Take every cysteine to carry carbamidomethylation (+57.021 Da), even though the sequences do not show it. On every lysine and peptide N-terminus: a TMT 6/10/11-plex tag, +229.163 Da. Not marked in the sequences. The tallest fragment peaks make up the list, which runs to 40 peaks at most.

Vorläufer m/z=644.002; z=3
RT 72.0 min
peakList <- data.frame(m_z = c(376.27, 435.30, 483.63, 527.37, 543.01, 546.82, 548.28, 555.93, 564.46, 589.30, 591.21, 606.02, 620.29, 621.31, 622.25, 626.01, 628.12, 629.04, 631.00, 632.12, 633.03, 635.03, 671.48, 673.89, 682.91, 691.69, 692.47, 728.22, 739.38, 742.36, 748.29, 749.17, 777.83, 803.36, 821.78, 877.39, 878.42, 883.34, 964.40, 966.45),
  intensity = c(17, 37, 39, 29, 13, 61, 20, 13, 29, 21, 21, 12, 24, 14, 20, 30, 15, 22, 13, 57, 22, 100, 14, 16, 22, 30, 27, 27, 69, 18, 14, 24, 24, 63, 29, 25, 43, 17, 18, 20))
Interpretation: IAEMEYSGANSIFLR
Est. probability: 0.99
Alternative assignments: none close
Chemical formula: C83[13C]4H137N20[15N]O26S | Share of listed intensity explained: 60% | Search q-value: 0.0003 | Protein match: Bystin (Bysl, O54825) | Neutral mass: 1928.984 Da
Annotated peaks:
y3	435.30
y4	548.28
y5	635.03
y6	749.17
y8	877.39
y9	964.40
y10++	564.46
y11++	629.04
b5	803.36
b6	966.45
b7++	527.37
b9++	591.21
b11++	691.69
b12++	748.29
b13++	821.78
b14++	878.42
b8-H2O++	546.82
b11-H2O++	682.91
b12-H2O++	739.38

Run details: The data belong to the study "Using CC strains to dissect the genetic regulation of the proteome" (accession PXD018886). The sample was sourced from Mus musculus. Liver lysed in urea/EPPS, reduced, alkylated, Lys-C/trypsin digested, TMT11plex labelled with pooled reference channel, basic pH reversed-phase fractionation (12 of 24 fractions), nanoLC on Accucore C18, Orbitrap Fusion Lumos SPS-MS3. Sample details: material: liver; strain: Collaborative Cross inbred strains (mixed); mixed: 10 Collaborative Cross mice of both sexes plus pooled reference channel. Enzymatic digestion was performed using trypsin. Mass spectrometer Orbitrap Fusion Lumos, fragmentation CID. Fragment tolerance: 0.5 m/z.